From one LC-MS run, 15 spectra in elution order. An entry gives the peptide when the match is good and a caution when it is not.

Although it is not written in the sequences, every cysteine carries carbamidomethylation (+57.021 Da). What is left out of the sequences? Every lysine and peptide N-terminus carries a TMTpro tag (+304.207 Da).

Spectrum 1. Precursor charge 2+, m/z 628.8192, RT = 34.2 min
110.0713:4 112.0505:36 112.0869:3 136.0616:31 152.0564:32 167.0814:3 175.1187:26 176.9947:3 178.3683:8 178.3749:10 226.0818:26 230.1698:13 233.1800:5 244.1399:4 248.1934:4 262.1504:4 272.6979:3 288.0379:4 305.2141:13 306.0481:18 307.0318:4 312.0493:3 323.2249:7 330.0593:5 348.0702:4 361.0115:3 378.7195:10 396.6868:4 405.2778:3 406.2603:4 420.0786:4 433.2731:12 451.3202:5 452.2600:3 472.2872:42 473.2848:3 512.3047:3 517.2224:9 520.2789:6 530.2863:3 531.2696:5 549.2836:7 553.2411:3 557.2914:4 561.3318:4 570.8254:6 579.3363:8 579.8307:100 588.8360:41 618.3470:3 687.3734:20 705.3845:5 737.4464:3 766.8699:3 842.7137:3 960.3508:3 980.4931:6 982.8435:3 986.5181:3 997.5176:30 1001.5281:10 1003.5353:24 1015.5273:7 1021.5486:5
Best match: QQGS[+79.9663]PLSR
Posterior probability: 99%
Other candidates: -
Modifications: phosphorylation on S4; Mass error: -0.6 ppm; Share of listed intensity explained: 34%; Taxon: Mus musculus
Identified fragments:
imm. R-NH3: 112.0869
y(1): 175.1187
y(2)-H2O: 244.1399
y(2): 262.1504
whole tag: 305.2141
a(1): 405.2778
b(1): 433.2731
y(4): 472.2872
b(2): 561.3318
parent-H3PO4(2+): 579.8307
b(3): 618.3470
b(4)-H3PO4: 687.3734

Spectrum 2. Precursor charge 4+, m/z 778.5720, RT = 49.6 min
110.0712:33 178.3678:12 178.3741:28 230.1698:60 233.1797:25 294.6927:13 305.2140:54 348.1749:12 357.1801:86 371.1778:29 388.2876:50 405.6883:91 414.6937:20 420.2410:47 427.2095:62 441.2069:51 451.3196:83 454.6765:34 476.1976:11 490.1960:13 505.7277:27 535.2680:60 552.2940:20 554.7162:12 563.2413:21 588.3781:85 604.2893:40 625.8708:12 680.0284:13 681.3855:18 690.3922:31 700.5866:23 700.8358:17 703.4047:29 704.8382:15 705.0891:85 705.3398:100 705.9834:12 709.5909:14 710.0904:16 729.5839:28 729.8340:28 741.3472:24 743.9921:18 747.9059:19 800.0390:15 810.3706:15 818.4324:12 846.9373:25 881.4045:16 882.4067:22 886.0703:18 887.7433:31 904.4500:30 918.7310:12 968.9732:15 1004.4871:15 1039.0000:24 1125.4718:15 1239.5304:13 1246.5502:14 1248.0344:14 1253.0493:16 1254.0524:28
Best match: DDS[+79.9663]HS[+79.9663]AEDS[+79.9663]EDEKDDHK
Posterior probability: 99%
Other candidates: -
Modifications: phosphorylation on S3, phosphorylation on S5 and phosphorylation on S9; Mass error: -0.8 ppm; Share of listed intensity explained: 38%; Taxon: Mus musculus
Identified fragments:
imm. H: 110.0712
y(2)(2+): 294.6927
whole tag: 305.2140
b(4)-H3PO4(2+): 371.1778
b(1): 420.2410
y(1): 451.3196
b(5)-H3PO4(2+): 454.6765
b(6)-H3PO4(2+): 490.1960
b(2): 535.2680
b(7)-H3PO4(2+): 554.7162
y(2): 588.3781
b(3)-H3PO4: 604.2893
y(5)(2+): 625.8708
y(6)-H2O(2+): 681.3855
y(6)(2+): 690.3922
y(3): 703.4047
b(4)-H3PO4: 741.3472
y(7)(2+): 747.9059
y(4): 818.4324
y(9)-H3PO4(2+): 846.9373
y(10)-H3PO4(2+): 904.4500
y(11)-H3PO4(2+): 968.9732
y(12)-H3PO4(2+): 1004.4871

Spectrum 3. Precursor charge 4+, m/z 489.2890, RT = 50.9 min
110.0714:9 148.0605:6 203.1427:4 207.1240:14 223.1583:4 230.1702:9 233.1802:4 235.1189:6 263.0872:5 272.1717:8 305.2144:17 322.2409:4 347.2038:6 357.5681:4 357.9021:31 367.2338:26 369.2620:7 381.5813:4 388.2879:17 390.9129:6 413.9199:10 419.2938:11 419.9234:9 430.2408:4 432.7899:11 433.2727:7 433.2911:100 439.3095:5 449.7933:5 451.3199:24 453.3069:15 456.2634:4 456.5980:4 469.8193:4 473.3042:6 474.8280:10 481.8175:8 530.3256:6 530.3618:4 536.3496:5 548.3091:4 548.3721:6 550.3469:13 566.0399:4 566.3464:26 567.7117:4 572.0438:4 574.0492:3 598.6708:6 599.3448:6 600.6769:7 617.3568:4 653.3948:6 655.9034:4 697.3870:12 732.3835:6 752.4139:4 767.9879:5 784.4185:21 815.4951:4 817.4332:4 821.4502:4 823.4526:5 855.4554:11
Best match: QKPHASMDK
Posterior probability: 99%
Other candidates: -
Modifications: only the fixed ones; Mass error: -0.9 ppm; Share of listed intensity explained: 53%; Taxon: Mus musculus
Identified fragments:
imm. H: 110.0714
int(PH-CO): 207.1240
int(PH): 235.1189
whole tag: 305.2144
b(4)(3+): 367.2338
b(5)(3+): 390.9129
b(6)(3+): 419.9234
b(1): 433.2727
b(2)(2+): 433.2911
y(1): 451.3199
b(3)-NH3(2+): 473.3042
b(3)(2+): 481.8175
int(KP): 530.3618
b(4)(2+): 550.3469
y(2): 566.3464
y(3): 697.3870
b(8)(2+): 752.4139
y(4): 784.4185
y(5): 855.4554

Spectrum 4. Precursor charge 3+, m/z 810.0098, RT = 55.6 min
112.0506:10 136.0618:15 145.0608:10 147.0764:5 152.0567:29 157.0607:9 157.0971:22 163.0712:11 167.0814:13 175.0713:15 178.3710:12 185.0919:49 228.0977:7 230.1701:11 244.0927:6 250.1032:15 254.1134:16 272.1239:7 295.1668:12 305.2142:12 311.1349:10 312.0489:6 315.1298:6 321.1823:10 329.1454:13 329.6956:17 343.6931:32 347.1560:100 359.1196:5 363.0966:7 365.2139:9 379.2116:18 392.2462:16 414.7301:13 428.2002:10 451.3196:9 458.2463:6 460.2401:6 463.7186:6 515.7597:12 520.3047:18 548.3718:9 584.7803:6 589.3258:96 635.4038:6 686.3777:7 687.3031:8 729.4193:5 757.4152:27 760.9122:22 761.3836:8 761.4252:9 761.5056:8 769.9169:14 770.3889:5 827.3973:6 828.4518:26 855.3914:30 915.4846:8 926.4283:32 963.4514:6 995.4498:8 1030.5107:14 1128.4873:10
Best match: SQS[+79.9663]PAASDCSSSSSSASLPSSG
Posterior probability: 99%
Other candidates: -
Modifications: phosphorylation on S3; Mass error: +0.3 ppm; Share of listed intensity explained: 62%; Taxon: Mus musculus
Identified fragments:
y(2)-H2O: 145.0608
int(SS-CO): 147.0764
int(SS-H2O): 157.0607
int(PS-CO): 157.0971
y(2): 163.0712
int(PS-H2O): 167.0814
int(SS): 175.0713
int(PS): 185.0919
y(3): 250.1032
int(PSS-H2O): 254.1134
int(PSS): 272.1239
whole tag: 305.2142
y(4)-H2O: 329.1454
y(4): 347.1560
int(SDC): 363.0966
b(1): 392.2462
y(5): 460.2401
b(2): 520.3047
b(3)-H3PO4: 589.3258
b(4)-H3PO4: 686.3777
b(3): 687.3031
b(5)-H3PO4: 757.4152
a(5): 827.3973
b(6)-H3PO4: 828.4518
b(5): 855.3914
b(7)-H3PO4: 915.4846
b(6): 926.4283
b(7)-H2O: 995.4498
b(8)-H3PO4: 1030.5107
b(8): 1128.4873

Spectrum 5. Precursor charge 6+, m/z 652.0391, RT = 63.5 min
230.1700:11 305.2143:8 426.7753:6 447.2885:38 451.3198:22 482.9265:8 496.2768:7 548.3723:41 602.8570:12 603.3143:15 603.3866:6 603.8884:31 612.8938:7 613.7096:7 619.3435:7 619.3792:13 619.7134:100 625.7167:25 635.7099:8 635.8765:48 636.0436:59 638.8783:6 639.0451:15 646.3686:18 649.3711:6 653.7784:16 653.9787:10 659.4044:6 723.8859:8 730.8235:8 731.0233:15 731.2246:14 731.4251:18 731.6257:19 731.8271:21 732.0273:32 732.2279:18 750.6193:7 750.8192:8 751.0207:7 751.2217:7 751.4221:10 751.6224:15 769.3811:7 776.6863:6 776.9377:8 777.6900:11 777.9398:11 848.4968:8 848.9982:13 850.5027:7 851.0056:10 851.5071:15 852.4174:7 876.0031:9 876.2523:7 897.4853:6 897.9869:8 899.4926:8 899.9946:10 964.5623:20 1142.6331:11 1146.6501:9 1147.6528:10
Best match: S[+79.9663]PLSKPAVT[+79.9663]PKPSAAKAVAT[+79.9663]PK
Posterior probability: 25%
Other candidates: SPLS[+79.9663]KPAVT[+79.9663]PKPSAAKAVAT[+79.9663]PK - 15%; S[+79.9663]PLSKPAVTPKPS[+79.9663]AAKAVAT[+79.9663]PK - 5%
The fragments leave the site open.
Identified fragments (first sequence):
whole tag: 305.2143
y(1): 451.3198
y(2): 548.3723
parent-H3PO4(6+): 635.7099
b(4): 769.3811
y(5): 899.4926

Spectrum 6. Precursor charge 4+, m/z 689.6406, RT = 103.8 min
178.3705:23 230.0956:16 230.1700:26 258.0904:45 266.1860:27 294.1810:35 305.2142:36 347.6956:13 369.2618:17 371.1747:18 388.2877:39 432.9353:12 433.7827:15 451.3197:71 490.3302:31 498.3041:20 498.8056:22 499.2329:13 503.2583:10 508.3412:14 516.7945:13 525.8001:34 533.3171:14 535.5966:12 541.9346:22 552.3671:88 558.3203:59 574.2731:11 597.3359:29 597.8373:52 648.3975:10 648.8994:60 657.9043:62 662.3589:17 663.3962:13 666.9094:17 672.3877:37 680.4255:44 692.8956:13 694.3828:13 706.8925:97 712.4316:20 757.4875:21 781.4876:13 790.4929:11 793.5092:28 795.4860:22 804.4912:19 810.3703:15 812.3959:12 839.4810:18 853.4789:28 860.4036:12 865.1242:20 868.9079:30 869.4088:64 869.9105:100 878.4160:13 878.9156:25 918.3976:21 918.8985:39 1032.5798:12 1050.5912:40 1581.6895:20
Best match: PSS[+79.9663]PGLGKPPVPCLQTK
Posterior probability: 80%
Other candidates: PS[+79.9663]SPGLGKPPVPCLQTK - 15%
The fragments leave the site open.
Taxon: Mus musculus
Identified fragments (first sequence):
int(PPV): 294.1810
whole tag: 305.2142
int(PCL): 371.1747
y(1): 451.3197
int(PCLQ): 499.2329
y(6)-H2O(2+): 516.7945
y(6)(2+): 525.8001
y(2): 552.3671
b(3)-H3PO4: 558.3203
b(8)-H3PO4(2+): 657.9043
y(3)-NH3: 663.3962
y(9)(2+): 672.3877
y(3): 680.4255
b(8)(2+): 706.8925
int(PGLGK): 757.4875
y(4): 793.5092
b(11)-H3PO4(2+): 804.4912
b(5): 810.3703
b(11)(2+): 853.4789
y(6)-H2O: 1032.5798
y(6): 1050.5912

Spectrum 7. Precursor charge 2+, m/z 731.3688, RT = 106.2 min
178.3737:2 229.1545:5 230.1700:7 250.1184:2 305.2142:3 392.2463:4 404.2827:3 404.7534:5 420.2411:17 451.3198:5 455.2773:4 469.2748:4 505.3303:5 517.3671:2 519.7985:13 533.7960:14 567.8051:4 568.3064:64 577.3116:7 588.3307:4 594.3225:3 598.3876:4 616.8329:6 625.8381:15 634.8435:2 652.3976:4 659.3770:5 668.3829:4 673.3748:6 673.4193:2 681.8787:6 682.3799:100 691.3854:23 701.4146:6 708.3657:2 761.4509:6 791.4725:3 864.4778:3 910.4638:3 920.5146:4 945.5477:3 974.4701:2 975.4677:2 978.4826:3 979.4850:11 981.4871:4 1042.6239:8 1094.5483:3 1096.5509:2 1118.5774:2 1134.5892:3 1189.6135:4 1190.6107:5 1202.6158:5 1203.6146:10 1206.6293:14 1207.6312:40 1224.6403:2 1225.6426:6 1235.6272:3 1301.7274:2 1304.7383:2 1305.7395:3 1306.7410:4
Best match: SIFREES[+79.9663]PL
Posterior probability: 99%
Other candidates: -
Modifications: phosphorylation on S7; Mass error: -0.4 ppm; Share of listed intensity explained: 43%; Taxon: Mus musculus
Identified fragments:
y(2): 229.1545
whole tag: 305.2142
b(1): 392.2463
b(4)(2+): 404.7534
b(5)(2+): 469.2748
b(2): 505.3303
b(6)(2+): 533.7960
b(7)-H3PO4(2+): 568.3064
b(8)-H3PO4(2+): 616.8329
b(3): 652.3976
parent-H3PO4(2+): 682.3799
b(4)-NH3: 791.4725
b(5)-NH3: 920.5146

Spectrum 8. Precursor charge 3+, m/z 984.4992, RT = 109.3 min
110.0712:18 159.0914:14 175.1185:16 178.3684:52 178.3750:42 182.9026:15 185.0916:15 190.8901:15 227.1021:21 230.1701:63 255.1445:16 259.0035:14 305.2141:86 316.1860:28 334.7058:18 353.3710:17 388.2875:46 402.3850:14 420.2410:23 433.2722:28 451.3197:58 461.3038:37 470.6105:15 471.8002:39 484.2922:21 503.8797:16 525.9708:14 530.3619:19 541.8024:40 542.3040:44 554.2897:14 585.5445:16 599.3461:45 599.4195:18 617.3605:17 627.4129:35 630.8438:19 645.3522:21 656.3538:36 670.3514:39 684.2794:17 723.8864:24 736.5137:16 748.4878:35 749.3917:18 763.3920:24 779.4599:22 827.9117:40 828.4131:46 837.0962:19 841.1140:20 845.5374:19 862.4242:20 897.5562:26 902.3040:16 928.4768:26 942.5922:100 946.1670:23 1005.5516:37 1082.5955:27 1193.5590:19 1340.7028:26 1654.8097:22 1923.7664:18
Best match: DKDDQEWESTS[+79.9663]PPKPTV
Posterior probability: 50%
Other candidates: DKDDQEWES[+79.9663]TSPPKPTV - 45%
The fragments leave the site open.
Taxon: Mus musculus
Identified fragments (first sequence):
imm. W: 159.0914
whole tag: 305.2141
y(3): 316.1860
b(1): 420.2410
y(6)(2+): 471.8002
b(3)(2+): 484.2922
b(4)(2+): 541.8024
b(4)(2+)+i: 542.3040
int(PPK): 627.4129
b(6)(2+): 670.3514
y(4): 748.4878
b(7)(2+): 763.3920
b(8)(2+): 827.9117
b(8)(2+)+i: 828.4131
y(5): 845.5374
b(9)-H2O(2+): 862.4242
y(6): 942.5922
b(4): 1082.5955
b(8): 1654.8097

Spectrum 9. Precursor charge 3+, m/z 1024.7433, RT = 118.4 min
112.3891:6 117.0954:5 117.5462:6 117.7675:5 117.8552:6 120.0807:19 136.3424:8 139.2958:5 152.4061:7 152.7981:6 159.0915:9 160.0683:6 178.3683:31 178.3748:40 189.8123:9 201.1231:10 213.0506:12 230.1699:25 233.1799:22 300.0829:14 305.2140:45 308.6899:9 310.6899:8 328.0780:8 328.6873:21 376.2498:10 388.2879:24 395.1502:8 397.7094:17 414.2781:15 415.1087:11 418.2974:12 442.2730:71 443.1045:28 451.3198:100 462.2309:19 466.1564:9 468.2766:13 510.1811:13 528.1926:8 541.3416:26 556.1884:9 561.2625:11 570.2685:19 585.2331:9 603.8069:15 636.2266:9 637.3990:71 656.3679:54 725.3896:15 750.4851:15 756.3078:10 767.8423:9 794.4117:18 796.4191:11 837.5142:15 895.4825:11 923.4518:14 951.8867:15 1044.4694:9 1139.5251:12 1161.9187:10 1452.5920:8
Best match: HVDSS[+79.9663]EES[+79.9663]LDS[+79.9663]DDDCSLWK
Posterior probability: 25%
Other candidates: HVDS[+79.9663]S[+79.9663]EES[+79.9663]LDSDDDCSLWK - 25%; HVDS[+79.9663]S[+79.9663]EESLDS[+79.9663]DDDCSLWK - 15%; HVDS[+79.9663]SEES[+79.9663]LDS[+79.9663]DDDCSLWK - 15%
The fragments leave the site open.
Identified fragments (first sequence):
imm. W: 159.0915
whole tag: 305.2140
y(2)-NH3(2+): 310.6899
b(3)(2+): 328.6873
a(1): 414.2781
b(1): 442.2730
y(1): 451.3198
b(2): 541.3416
y(2): 637.3990
b(3): 656.3679
b(4)-H2O: 725.3896
y(3): 750.4851
y(4): 837.5142

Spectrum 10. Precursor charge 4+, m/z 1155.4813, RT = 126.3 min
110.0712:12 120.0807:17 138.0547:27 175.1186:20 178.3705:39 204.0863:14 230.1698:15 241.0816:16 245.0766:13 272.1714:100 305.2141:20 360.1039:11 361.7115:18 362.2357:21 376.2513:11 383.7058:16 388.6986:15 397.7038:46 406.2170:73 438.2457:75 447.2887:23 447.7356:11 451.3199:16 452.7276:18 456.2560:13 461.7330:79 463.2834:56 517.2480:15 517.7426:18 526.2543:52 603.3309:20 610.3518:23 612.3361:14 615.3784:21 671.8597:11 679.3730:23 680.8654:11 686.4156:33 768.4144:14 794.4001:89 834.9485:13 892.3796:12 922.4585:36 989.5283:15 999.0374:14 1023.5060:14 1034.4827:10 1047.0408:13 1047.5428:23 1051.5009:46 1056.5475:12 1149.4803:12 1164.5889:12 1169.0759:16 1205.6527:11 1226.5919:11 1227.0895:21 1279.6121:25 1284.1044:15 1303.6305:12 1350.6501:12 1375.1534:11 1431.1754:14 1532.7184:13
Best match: unidentified

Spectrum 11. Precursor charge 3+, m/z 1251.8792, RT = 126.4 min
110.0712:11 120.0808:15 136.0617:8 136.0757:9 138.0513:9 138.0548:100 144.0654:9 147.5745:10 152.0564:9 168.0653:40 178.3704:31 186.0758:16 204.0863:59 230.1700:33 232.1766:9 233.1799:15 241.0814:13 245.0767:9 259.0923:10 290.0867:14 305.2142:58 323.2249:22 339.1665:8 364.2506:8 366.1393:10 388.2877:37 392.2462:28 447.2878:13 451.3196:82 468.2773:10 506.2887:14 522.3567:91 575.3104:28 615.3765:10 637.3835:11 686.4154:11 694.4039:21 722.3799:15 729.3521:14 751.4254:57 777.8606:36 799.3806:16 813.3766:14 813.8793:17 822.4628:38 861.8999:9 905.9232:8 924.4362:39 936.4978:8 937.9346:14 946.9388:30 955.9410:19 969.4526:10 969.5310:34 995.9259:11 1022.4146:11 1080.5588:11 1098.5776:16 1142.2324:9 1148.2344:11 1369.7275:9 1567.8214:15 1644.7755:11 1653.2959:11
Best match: SNS[+79.9663]FSDEREFS[+79.9663]APST[+79.9663]PTGTLEFAGGDAK
Posterior probability: 30%
Other candidates: SNS[+79.9663]FSDEREFSAPS[+79.9663]T[+79.9663]PTGTLEFAGGDAK - 30%; SNS[+79.9663]FSDEREFS[+79.9663]APS[+79.9663]TPTGTLEFAGGDAK - 15%; SNSFS[+79.9663]DEREFS[+79.9663]APST[+79.9663]PTGTLEFAGGDAK - 5%
The fragments leave the site open.
Taxon: Mus musculus
Identified fragments (first sequence):
imm. F: 120.0808
whole tag: 305.2142
a(1): 364.2506
b(1): 392.2462
y(1): 451.3196
b(2): 506.2887
y(2): 522.3567
b(3)-H3PO4: 575.3104
y(3): 637.3835
y(4): 694.4039
b(4)-H3PO4: 722.3799
y(5): 751.4254
y(6): 822.4628
b(6)-H3PO4: 924.4362
y(7): 969.5310
b(6): 1022.4146
y(8)-H2O: 1080.5588
y(8): 1098.5776
y(11): 1369.7275
y(13): 1567.8214

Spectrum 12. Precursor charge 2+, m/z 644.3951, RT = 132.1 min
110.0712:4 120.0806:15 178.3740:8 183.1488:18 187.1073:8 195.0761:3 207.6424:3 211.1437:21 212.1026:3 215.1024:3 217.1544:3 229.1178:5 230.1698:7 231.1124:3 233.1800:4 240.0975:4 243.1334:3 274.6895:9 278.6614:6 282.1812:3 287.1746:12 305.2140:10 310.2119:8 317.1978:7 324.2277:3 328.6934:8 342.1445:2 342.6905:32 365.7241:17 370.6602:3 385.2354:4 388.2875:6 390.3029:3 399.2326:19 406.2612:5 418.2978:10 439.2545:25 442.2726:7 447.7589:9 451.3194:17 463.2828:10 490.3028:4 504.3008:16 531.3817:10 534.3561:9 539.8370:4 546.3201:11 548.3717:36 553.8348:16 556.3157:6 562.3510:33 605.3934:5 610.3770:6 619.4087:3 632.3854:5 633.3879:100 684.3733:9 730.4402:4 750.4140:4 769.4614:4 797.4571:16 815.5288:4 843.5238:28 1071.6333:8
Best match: TGVAPIIDVV
Posterior probability: 99%
Other candidates: -
Modifications: only the fixed ones; Mass error: -1.1 ppm; Share of listed intensity explained: 36%; Taxon: Mus musculus
Identified fragments:
y(2): 217.1544
int(API): 282.1812
whole tag: 305.2140
int(PII): 324.2277
b(1): 406.2612
int(PIID): 439.2545
b(2): 463.2828
a(3): 534.3561
b(3): 562.3510
a(4): 605.3934
b(4): 633.3879
b(5): 730.4402
a(6): 815.5288
b(6): 843.5238
b(8): 1071.6333

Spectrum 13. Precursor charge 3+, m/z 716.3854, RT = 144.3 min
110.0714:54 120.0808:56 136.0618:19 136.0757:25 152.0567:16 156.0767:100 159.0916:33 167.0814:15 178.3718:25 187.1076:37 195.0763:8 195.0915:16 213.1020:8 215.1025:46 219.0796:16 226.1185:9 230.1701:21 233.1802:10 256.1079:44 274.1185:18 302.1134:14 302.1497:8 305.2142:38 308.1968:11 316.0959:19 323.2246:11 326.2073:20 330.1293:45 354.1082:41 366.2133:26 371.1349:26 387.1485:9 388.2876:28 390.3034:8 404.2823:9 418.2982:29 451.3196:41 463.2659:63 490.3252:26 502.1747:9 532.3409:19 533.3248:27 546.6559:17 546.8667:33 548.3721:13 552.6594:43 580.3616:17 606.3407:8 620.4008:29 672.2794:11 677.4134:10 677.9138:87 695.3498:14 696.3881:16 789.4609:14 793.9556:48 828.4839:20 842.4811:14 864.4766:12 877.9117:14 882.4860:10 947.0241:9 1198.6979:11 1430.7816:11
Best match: LKELFDYS[+79.9663]PPLH
Posterior probability: 99%
Other candidates: -
Modifications: phosphorylation on S8; Mass error: -0.8 ppm; Share of listed intensity explained: 42%; Taxon: Mus musculus
Identified fragments:
imm. H: 110.0714
imm. F: 120.0808
imm. Y: 136.0757
y(1): 156.0767
whole tag: 305.2142
int(PPL): 308.1968
y(3): 366.2133
a(1): 390.3034
b(1): 418.2982
y(4): 463.2659
b(3)(2+): 490.3252
b(4)(2+): 546.8667
b(5)(2+): 620.4008
b(6)(2+): 677.9138
y(6)-H3PO4: 695.3498
b(8)-H3PO4(2+): 793.9556
b(9)-H3PO4(2+): 842.4811

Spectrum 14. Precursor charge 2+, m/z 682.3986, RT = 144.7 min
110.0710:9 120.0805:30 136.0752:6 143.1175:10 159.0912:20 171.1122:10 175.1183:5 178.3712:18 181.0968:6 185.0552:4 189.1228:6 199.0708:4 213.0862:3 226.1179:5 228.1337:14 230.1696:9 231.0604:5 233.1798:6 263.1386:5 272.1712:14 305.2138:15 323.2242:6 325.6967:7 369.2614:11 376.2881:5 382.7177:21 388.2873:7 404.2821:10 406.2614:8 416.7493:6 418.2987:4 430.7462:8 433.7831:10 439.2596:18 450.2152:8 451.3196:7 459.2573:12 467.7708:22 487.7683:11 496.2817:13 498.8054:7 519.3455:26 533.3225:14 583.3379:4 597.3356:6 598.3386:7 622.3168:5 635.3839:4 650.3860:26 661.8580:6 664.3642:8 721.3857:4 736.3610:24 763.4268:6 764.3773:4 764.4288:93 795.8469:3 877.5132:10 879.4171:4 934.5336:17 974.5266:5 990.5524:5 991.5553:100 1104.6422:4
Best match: TLMNLGGLAVA
Posterior probability: 99%
Other candidates: -
Modifications: only the fixed ones; Mass error: -2.9 ppm; Share of listed intensity explained: 42%; Taxon: Mus musculus
Identified fragments:
y(2)-H2O: 171.1122
y(2): 189.1228
int(LGG): 228.1337
whole tag: 305.2138
b(1): 406.2614
b(2): 519.3455
b(3): 650.3860
b(4): 764.4288
b(5): 877.5132
b(6): 934.5336
b(7)-NH3: 974.5266
b(7): 991.5553
b(8): 1104.6422

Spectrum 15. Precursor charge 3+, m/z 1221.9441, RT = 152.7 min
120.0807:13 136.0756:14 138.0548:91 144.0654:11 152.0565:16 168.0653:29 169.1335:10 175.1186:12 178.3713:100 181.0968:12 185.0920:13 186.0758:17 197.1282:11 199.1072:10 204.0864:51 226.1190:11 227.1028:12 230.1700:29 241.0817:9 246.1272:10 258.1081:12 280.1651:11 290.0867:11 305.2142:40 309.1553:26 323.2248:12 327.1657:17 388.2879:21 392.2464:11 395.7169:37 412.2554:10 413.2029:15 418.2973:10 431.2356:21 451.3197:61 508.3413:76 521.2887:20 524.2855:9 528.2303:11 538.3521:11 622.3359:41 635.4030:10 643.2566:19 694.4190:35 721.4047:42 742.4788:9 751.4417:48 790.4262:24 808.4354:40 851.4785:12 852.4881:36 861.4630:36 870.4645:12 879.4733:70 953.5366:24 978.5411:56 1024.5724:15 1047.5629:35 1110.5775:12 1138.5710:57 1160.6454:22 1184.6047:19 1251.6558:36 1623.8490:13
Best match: SETVSAVCLPTVDDDFPAGTLCATTGWGK
Posterior probability: 99%
Other candidates: -
Modifications: only the fixed ones; Mass error: +0.3 ppm; Share of listed intensity explained: 57%; Taxon: Mus musculus
Identified fragments:
imm. F: 120.0807
int(PT-H2O): 181.0968
int(PT): 199.1072
int(PAG): 226.1190
whole tag: 305.2142
int(PAGT): 327.1657
b(1): 392.2464
int(PTVD): 413.2029
y(1): 451.3197
y(2): 508.3413
b(2): 521.2887
int(PTVDD): 528.2303
b(3): 622.3359
int(PTVDDD): 643.2566
y(3): 694.4190
b(4): 721.4047
y(4): 751.4417
b(5)-H2O: 790.4262
b(5): 808.4354
a(6): 851.4785
y(5): 852.4881
b(6)-H2O: 861.4630
b(6): 879.4733
y(6): 953.5366
b(7): 978.5411
y(7): 1024.5724
a(8): 1110.5775
b(8): 1138.5710
y(8): 1184.6047
b(9): 1251.6558
y(13): 1623.8490

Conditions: The specimen is from Mus musculus. Recorded for this sample: material: pancreas tissue; extract: phosphopeptide enrichment (Fe-NTA). Digestion was done with trypsin. MS/MS on Orbitrap Fusion Lumos, fragmentation by HCD.